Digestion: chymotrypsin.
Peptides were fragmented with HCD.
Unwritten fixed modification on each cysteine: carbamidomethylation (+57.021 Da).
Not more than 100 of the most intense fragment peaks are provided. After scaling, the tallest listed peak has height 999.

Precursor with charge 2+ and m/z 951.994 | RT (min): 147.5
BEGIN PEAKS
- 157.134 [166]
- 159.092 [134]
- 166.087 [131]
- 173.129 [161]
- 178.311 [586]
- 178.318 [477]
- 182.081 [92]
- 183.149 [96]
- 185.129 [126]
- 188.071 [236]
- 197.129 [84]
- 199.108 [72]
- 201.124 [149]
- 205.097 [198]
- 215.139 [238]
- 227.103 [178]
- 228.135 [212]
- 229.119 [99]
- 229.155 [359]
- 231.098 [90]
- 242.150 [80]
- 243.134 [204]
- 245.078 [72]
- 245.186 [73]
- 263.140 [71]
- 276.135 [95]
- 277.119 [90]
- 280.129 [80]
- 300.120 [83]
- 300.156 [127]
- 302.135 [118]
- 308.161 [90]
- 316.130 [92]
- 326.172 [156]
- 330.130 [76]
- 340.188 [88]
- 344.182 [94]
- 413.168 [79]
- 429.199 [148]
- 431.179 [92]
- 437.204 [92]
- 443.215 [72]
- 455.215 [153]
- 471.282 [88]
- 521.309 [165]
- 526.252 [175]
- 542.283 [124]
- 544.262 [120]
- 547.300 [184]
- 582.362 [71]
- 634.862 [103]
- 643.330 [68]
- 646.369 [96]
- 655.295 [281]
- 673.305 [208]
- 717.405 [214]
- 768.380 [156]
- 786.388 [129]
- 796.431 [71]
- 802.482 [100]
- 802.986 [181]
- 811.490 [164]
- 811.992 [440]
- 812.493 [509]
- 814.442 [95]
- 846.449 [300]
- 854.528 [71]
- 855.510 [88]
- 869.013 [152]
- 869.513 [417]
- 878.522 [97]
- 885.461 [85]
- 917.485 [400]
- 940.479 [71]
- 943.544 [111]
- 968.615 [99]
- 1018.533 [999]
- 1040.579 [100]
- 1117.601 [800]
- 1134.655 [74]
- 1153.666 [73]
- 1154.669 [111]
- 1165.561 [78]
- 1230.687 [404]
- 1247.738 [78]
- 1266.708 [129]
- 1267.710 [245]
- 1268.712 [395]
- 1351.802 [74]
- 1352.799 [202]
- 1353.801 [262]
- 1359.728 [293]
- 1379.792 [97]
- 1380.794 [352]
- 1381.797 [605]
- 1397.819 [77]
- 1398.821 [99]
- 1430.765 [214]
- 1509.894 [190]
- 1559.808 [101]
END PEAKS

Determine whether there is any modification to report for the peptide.
No reportable modification.

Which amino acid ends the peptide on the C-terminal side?
W = tryptophan.

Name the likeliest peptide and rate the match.
ELTEAELVTAEAVRSVW
P(correct): 0.99

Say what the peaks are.
- 205.097: y1
- 547.300: y4
- 646.369: y5
- 717.405: y6
- 846.449: y7
- 917.485: y8
- 1018.533: y9
- 1117.601: y10
- 1230.687: y11
- 1359.728: y12
- 1430.765: y13
- 1559.808: y14
- 243.134: b2
- 344.182: b3
- 544.262: b5
- 673.305: b6
- 786.388: b7
- 885.461: b8
- 326.172: b3-18
- 455.215: b4-18
- 526.252: b5-18
- 655.295: b6-18
- 768.380: b7-18
- 215.139: a2
- 302.135: internal TEA
- 330.130: internal EAE
- 431.179: internal TEAE
- 443.215: internal EAEL
- 159.092: Imm-W
Further peaks fit a co-eluting peptide: LADEIIIRDLNIKINF, 2+, precursor 950.55. Ions: y1 166.087, b2 185.129, y2 280.129, b3 300.156, b4 429.199, y4 521.309, b5 542.283, b11 1266.708, b12 1379.792